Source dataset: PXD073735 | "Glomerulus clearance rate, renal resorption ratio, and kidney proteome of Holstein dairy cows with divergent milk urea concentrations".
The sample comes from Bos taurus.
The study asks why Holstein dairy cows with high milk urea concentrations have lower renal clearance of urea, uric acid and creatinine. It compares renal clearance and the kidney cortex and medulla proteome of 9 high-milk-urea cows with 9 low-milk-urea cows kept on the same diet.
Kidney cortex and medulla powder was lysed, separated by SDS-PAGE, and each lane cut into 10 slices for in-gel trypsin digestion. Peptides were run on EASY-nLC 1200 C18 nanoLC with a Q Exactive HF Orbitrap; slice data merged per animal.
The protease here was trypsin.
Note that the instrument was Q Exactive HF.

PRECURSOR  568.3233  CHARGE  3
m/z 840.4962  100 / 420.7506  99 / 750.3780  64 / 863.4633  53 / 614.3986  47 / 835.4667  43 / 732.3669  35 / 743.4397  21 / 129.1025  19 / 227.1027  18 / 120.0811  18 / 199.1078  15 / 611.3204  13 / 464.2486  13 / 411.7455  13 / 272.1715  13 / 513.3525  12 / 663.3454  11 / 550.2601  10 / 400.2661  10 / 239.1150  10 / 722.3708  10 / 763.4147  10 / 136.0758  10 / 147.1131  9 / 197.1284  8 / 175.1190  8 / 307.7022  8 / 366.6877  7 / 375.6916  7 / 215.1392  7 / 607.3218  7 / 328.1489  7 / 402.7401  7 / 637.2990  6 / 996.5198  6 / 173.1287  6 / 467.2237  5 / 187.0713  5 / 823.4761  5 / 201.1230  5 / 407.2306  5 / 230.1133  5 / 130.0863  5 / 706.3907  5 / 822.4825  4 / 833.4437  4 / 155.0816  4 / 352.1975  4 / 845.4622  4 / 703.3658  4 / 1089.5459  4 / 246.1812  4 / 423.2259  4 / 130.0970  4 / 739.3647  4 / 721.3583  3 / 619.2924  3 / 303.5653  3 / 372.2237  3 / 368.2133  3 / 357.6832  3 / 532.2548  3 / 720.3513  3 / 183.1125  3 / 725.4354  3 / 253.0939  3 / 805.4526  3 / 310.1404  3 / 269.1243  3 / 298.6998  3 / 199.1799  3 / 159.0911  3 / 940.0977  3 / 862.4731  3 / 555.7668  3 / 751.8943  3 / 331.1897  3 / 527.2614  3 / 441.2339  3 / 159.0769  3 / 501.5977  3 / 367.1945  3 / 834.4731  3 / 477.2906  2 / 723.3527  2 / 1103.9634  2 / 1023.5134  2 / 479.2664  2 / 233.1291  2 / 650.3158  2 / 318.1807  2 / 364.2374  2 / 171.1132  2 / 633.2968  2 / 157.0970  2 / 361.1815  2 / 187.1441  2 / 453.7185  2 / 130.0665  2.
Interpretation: ERYTISIPETLKPR, 0.99
Mass error: +3.9 ppm; Bond coverage: 10 of 13; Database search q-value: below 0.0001; Species: Bos taurus; Observed mass: 1701.948 Da; Order taken from the database: E1-T4
Assigned peaks: 175.12 y1, 272.17 y2, 400.27 y3, 513.35 y4, 614.40 y5, 307.70 y5(2+), 743.44 y6, 372.22 y6(2+), 840.50 y7, 420.75 y7(2+), 477.29 y8(2+), 550.26 b4, 663.35 b5, 750.38 b6, 375.69 b6(2+), 863.46 b7, 298.70 y5-H2O(2+), 725.44 y6-H2O, 822.48 y7-H2O, 411.75 y7-H2O(2+), 269.12 b2-NH3, 532.25 b4-H2O, 732.37 b6-H2O, 366.69 b6-H2O(2+), 423.23 b7-H2O(2+), 835.47 a7, 173.13 internal-IS-CO, 183.11 internal-IS-H2O, 187.14 internal-TI-CO, 197.13 internal-TI-H2O, 199.11 internal-PE-CO, 201.12 internal-IS, 215.14 internal-TI, 227.10 internal-PE, 310.14 internal-PET-H2O, 328.15 internal-PET, 441.23 internal-IPET, 136.08 Imm-Y
Probable co-eluting peptide: LLHDQVGVTQFGPYK (3+, m/z 567.97): 147.11 y1, 407.23 y3, 464.25 y4, 607.32 b5, 611.32 y5, 706.39 b6, 862.47 b8, 996.52 y9